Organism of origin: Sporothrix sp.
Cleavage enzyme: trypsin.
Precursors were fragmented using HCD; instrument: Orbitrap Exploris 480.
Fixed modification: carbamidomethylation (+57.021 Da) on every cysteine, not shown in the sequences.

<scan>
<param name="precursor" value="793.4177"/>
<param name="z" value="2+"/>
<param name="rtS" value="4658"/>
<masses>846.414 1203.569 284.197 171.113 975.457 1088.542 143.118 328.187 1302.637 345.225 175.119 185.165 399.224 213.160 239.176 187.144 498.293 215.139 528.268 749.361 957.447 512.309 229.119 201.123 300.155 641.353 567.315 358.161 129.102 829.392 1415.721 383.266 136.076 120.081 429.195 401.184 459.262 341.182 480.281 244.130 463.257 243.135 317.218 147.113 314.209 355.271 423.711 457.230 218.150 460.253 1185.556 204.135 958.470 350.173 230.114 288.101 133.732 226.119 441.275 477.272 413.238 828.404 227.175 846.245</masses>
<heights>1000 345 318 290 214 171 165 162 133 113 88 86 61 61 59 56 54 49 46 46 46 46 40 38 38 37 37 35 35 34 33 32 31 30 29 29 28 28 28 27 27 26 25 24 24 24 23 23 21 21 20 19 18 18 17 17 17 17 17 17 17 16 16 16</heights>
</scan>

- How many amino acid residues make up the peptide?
  Peptide length = 15 residues.

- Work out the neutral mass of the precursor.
  Using (m/z − 1.00728) × 2, the mass is 1584.821 Da.

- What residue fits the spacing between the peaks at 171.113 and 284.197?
  Taking the difference yields 113.084, in agreement with leucine or isoleucine (L/I), residue mass 113.084.

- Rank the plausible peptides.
  AVLVDLEPGTMDAVR (99%)

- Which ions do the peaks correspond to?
  y(1) = 175.119, y(3) = 345.225, y(4) = 460.253, y(7) = 749.361, y(8) = 846.414, y(8)(2+) = 423.711, y(9) = 975.457, y(10) = 1088.542, y(11) = 1203.569, y(12) = 1302.637, y(13) = 1415.721, b(2) = 171.113, b(3) = 284.197, b(4) = 383.266, b(5) = 498.293, y(8)-18 = 828.404, y(8)-17 = 829.392, y(9)-18 = 957.447, y(11)-18 = 1185.556, b(5)-18 = 480.281, a(2) = 143.118, a(4) = 355.271, internal VL-28 = 185.165, internal DL-28 = 201.123, internal VL = 213.160, internal LE-28 = 215.139, internal DL = 229.119, internal LE = 243.135, internal LVD = 328.187, internal DLE = 358.161, internal LVDL = 441.275, internal VDLE = 457.230